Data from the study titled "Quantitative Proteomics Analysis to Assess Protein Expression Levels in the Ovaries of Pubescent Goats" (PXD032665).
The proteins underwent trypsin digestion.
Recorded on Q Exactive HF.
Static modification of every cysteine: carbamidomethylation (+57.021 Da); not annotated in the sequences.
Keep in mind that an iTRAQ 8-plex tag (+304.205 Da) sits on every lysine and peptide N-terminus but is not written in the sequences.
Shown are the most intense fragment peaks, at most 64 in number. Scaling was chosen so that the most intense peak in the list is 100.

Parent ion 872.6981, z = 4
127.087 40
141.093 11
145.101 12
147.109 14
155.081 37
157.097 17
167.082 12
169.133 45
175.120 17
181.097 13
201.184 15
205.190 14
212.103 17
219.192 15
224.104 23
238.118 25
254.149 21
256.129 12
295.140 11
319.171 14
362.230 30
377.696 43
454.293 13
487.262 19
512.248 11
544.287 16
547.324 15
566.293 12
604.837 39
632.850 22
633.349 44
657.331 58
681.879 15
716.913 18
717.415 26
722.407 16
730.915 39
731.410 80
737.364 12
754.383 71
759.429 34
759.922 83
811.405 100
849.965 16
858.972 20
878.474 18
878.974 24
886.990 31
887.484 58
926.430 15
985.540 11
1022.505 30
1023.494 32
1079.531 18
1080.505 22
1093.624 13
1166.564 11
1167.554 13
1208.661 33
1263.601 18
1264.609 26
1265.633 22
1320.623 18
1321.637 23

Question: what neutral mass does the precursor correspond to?
The calculation (m/z − 1.00728) × 4 returns 3486.763 Da.

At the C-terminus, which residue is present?
Arginine, R.

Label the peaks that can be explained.
175.12 y1 +R, 319.17 y3 +GS, 487.26 y5 +PA, 544.29 y6 +G, 657.33 y7 +P(+15.99), 754.38 y8 +P, 377.70 y8++, 811.41 y9 +G, 1022.51 y11 +PN, 1079.53 y12 +G, 1166.56 y13 +S, 1263.60 y14 +P, 1320.62 y15 +G, 362.23 b1 +G, 454.29 b3++ +P(+15.99)K, 1093.62 b5 +GE, 547.32 b5++, 632.85 b7++ +NG, 730.92 b9++ +PV, 759.43 b10++ +G, 886.99 b13++ +PTG, 737.36 y8-NH3, 722.41 b9-NH3++, 849.97 b12-NH3++, 878.47 b13-NH3++, 127.09 internal-GP-CO, 155.08 internal-GP, 157.10 internal-VG, 212.10 internal-PN, 238.12 internal-GPT-H2O, 254.15 internal-GPV, 256.13 internal-GPT, 878.97 b13-NH3++ M+1, 1264.61 y14 M+1, 1321.64 y15 M+1

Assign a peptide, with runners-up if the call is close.
1. GP(+15.99)KGENGPVGPTGPVGAAGPSGPNGPP(+15.99)GPAGSR (prob. 90%)